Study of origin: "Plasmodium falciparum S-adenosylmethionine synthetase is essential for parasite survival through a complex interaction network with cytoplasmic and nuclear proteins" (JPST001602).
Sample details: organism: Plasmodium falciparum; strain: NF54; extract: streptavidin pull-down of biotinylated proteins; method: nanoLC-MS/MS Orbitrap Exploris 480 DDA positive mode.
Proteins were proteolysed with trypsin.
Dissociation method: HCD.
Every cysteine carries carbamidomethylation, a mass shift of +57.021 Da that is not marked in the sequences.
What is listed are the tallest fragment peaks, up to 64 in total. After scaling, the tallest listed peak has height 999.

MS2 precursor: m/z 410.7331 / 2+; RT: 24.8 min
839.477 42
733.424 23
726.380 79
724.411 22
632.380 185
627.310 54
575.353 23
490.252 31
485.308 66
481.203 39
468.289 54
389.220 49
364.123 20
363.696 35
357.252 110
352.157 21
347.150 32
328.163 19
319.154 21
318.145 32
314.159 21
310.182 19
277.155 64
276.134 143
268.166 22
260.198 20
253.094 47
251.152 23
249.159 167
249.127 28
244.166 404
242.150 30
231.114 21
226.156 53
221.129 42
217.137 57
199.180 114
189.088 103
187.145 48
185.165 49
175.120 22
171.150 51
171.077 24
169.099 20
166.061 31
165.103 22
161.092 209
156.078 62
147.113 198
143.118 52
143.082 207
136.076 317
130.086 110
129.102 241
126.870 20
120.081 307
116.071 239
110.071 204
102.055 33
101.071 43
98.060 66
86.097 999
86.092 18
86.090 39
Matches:
1. STFQLPK, 99%
Modified residues: none
Chemical formula: C38H61N9O11
Theoretical neutral mass: 819.4491 Da
Mass error: +3.2 ppm
Intensity explained: 57%
Bond coverage: 6 of 6
Measured neutral mass: 819.452 Da
Cleavage: one end was not made by the enzyme
Annotation:
147.113 → y1
244.166 → y2
357.252 → y3
485.308 → y4
632.380 → y5
733.424 → y6
189.088 → b2
129.102 → y1-H2O
130.086 → y1-NH3
226.156 → y2-H2O
468.289 → y4-NH3
171.077 → b2-H2O
318.145 → b3-H2O
161.092 → a2
242.150 → QL internal
276.134 → FQ internal
389.220 → FQL internal
86.097 → Imm-L/I
101.071 → Imm-Q
120.081 → Imm-F